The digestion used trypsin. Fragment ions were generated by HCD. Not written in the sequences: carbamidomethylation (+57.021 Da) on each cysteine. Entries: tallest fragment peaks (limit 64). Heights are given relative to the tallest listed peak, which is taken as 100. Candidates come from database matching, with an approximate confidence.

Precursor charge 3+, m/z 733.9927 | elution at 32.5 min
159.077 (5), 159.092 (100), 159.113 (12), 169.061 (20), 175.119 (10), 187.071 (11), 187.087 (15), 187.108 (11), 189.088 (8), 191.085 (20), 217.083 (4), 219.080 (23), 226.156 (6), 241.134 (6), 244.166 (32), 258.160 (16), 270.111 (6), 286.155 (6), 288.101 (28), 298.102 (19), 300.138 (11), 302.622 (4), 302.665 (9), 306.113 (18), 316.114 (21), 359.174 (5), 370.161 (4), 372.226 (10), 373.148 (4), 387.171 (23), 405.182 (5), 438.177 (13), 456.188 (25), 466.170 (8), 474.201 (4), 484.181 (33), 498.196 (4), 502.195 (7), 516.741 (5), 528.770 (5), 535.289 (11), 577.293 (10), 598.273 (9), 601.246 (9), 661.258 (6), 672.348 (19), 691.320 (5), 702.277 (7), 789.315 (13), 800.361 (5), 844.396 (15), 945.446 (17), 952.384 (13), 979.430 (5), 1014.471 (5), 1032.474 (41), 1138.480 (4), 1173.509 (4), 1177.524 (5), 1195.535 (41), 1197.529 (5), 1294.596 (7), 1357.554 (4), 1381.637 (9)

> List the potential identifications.
1. EGEWVSMSVYSTGDHYGAPK	0.99

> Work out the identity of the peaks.
244.166 y2, 372.226 y4, 535.289 y5, 672.348 y6, 844.396 y8, 945.446 y9, 1032.474 y10, 516.741 y10²⁺, 1195.535 y11, 598.273 y11²⁺, 1294.596 y12, 1381.637 y13, 691.320 y13²⁺, 800.361 y15²⁺, 187.071 b2, 316.114 b3, 502.195 b4, 226.156 y2-H2O, 1014.471 y10-H2O, 1177.524 y11-H2O, 169.061 b2-H2O, 298.102 b3-H2O, 484.181 b4-H2O, 159.077 a2, 474.201 a4, 159.113 int(VS-CO), 187.108 int(VS), 189.088 int(ST), 191.085 int(SM-CO), 219.080 int(SM), 258.160 int(WV-CO), 286.155 int(WV), 288.101 int(SMS-H2O), 306.113 int(SMS), 405.182 int(VSMS), 159.092 immonium W

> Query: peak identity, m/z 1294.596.
The peak at m/z 1294.596 comes from y12, that is, the last 12 residues (VYSTGDHYGAPK), charge 1+.